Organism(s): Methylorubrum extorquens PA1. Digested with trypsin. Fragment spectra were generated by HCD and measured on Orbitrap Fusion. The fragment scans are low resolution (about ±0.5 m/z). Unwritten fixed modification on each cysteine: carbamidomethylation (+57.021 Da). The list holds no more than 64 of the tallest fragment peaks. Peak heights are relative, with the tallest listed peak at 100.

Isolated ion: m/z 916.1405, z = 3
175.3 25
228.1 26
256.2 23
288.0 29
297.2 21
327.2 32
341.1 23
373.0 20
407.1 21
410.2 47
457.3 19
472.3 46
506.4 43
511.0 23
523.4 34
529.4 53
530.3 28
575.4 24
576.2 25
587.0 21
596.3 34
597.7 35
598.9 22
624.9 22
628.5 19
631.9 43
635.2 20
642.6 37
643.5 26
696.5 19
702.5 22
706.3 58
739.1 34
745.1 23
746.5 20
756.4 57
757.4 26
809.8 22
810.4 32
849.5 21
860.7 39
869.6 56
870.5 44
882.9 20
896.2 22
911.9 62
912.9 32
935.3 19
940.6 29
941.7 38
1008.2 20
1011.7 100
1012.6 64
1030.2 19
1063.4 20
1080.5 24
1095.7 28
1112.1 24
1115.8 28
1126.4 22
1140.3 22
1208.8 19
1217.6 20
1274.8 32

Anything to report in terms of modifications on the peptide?
No modifications to list.

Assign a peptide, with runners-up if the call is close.
SPSYASLGGDQQAESGTVAAINIGALLR
P(correct): 0.99
Not ruled out: none in contention

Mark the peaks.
[(175.3, "y1"), (288.0, "y2"), (472.3, "y4"), (506.4, "b5 or y10++"), (529.4, "y5"), (575.4, "b6-H2O"), (635.2, "y13++"), (642.6, "y6"), (696.5, "b14++"), (706.3, "b7"), (756.4, "y7"), (757.4, "y7 iso1"), (869.6, "y8"), (935.3, "b10"), (940.6, "y9"), (1011.7, "y10"), (1012.6, "y10 iso1"), (1063.4, "b11")]

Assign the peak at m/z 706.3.
You are looking at b7 at m/z 706.3, which corresponds to the first 7 residues (SPSYASL), charge 1+.

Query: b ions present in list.
b7, b10, b11 and b14.

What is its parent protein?
Putative fatty acid synthase multidomain protein (RkpA-like wcbR-like) (TK0001_4078, A0A2N9ATX9), residues 2334 to 2361; it is shared, with other genes numbering 1.

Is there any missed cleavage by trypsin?
The peptide contains none.